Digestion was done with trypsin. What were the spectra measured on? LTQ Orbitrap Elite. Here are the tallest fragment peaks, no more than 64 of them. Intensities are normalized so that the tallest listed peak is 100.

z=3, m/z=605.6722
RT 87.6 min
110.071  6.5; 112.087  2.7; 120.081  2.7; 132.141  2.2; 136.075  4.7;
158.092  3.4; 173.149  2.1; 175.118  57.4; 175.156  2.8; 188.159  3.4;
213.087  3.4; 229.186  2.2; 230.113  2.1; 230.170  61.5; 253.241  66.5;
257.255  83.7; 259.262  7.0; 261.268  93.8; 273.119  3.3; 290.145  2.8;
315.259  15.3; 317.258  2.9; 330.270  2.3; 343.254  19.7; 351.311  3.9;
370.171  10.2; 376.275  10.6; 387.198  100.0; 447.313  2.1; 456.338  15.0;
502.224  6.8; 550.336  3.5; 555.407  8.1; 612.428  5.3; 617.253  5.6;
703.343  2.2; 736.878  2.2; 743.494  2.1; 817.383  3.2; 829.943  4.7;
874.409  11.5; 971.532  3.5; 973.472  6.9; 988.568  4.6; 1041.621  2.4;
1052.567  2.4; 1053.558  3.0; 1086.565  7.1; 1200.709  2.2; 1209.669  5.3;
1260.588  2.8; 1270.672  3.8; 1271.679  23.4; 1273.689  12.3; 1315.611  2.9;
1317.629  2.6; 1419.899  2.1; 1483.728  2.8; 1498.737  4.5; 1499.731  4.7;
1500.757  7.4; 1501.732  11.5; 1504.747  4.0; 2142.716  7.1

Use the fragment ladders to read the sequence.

With m/z 605.6722 and charge 3+, the precursor has a neutral mass of 1813.995 Da.

y series, reading in from the C-terminus, initial value water plus a proton (19.018):
y1 175.118: +156.100 = R
y2 290.145: +115.027 = D
y3 387.198: +97.053 = P
y4 502.224: +115.026 = D
y5 617.253: +115.029 = D
y? 1260.588: +643.335 = a gap, not read here
From the last y ion to the whole peptide (MH+): 554.41 = a gap, not read here

b series, reading in from the N-terminus, initial value a proton (1.007):
b1 343.254: +342.247 = L/I with the terminal +229.16
b2 456.338: +113.084 = L/I
b3 555.407: +99.069 = V
b4 612.428: +57.021 = G

Given the precursor mass, the b ion at 612.428 and the y ion at 617.253 break bonds that are 586.33 apart: a gap, not read here

The steps fix (+229.16)-LLVG[586.33 Da]DDPDR, where a mass stands for residues that they leave open. Mass does not tell L from I, so L stands for either.

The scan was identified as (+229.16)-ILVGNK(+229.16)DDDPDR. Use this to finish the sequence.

Gap 586.33 -> NK(+229.16)D (586.328)
The peptide's calculated mass is 1813.994 Da.

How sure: high
Peak annotations: 387.198 y3; 230.170 intact tag; 175.118 y1; 343.254 b1; 315.259 a1; 456.338 b2; 370.171 y3-NH3; 555.407 b3; 502.224 y4; 617.253 y5; 612.428 b4; 158.092 y1-NH3; 273.119 y2-NH3; 290.145 y2; 1260.588 y9; 112.087 Imm-R-NH3; 703.343 K(+229.16)DDD internal; 736.878 y11²⁺